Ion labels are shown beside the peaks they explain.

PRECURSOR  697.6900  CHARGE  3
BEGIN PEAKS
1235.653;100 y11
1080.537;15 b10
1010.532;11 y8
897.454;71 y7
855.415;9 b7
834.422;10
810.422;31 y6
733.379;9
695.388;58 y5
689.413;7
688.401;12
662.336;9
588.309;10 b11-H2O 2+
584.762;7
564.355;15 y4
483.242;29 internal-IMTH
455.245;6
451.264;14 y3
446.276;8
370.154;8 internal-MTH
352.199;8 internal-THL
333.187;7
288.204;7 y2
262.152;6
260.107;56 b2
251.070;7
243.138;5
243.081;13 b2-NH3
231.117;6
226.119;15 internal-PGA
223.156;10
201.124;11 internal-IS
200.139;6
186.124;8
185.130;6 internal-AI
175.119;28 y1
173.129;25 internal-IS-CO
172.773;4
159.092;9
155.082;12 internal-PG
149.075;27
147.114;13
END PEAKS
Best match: MQIMTHLPGAISDMIYIR isolated at M+1
ID confidence: strong
Intensity explained: 76%
Protein's organism: Homo sapiens

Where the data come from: Sample origin: Homo sapiens. Recorded for this sample: material: colon mucosa biopsy (sigmoid); clinical group: healthy control; method: nanoLC C18, Q Exactive Plus, positive DDA, label-free. Digestion enzyme: trypsin. Fragmentation technique: HCD.